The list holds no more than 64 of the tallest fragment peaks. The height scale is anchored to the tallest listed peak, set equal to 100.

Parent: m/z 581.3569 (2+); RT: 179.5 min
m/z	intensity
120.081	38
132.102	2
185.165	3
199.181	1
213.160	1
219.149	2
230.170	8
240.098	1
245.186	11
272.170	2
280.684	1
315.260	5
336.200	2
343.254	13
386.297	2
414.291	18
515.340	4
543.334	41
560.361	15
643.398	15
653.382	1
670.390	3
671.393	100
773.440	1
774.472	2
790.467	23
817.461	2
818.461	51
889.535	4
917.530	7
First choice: [TMT6plex]-LAEQFVLL
Match probability: 99%
Modified residues: a TMT 6/10/11-plex tag on the N-terminus | Calculated monoisotopic mass: 1160.7008 Da | Cleavages seen: 7 of 7 | Neutral mass: 1160.699 Da | Order not shown by the fragments: none
Peak labels: 120.08 [immonium F]; 132.10 [y1]; 185.17 [VL-CO internal]; 213.16 [VL internal]; 230.17 [whole tag]; 245.19 [y2]; 315.26 [a1]; 343.25 [b1]; 386.30 [a2]; 414.29 [b2]; 515.34 [a3]; 543.33 [b3]; 643.40 [a4]; 653.38 [b4-H2O]; 671.39 [b4]; 790.47 [a5]; 818.46 [b5]; 889.54 [a6]; 917.53 [b6]

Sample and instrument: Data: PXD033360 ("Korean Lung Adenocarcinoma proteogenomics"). Taxonomy: Homo sapiens. Experimental condition: material: lung tissue; clinical group: never-smoker lung adenocarcinoma without EGFR or ALK alteration; extract: tryptic peptides, high-pH reversed-phase fraction, global proteome; fraction: 6. The proteins had been digested by trypsin. Spectra were acquired by HCD fragmentation; the instrument was Q Exactive.